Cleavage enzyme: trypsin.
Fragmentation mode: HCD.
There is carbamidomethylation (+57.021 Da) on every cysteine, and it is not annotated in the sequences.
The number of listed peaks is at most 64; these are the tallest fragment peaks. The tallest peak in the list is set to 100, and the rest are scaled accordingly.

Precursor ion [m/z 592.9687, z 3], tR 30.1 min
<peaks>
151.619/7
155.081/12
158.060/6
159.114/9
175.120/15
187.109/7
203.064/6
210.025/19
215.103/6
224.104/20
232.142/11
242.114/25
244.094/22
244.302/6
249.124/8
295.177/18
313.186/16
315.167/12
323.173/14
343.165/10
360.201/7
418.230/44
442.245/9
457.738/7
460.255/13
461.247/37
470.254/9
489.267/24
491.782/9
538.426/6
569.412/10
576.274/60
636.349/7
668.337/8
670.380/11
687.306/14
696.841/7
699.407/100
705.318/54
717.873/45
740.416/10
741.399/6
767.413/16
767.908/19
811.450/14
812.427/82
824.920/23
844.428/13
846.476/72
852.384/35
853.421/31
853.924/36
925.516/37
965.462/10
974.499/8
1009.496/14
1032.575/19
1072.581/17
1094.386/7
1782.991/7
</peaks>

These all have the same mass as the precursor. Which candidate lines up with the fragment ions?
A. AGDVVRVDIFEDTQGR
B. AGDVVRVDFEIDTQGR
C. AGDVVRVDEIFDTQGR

Answer: A

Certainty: near certain
Labelled peaks:
175.12 y1
232.14 y2
360.20 y3
461.25 y4
576.27 y5
705.32 y6
852.38 y7
965.46 y8
668.34 y11++
717.87 y12++
767.41 y13++
824.92 y14++
853.42 y15++
244.09 b3
343.17 b4
812.43 b8
925.52 b9
1072.58 b10
687.31 y6-H2O
844.43 y15-H2O++
315.17 a4
187.11 internal-DV-CO
215.10 internal-DV
853.92 y15++ isotope
Looks chimeric with: GPSVFPLAPSSK (2+, m/z 593.83): b2 155.08, b3 242.11, y4 418.23, y5 489.27, y7 699.41, y8 846.48, y10 1032.58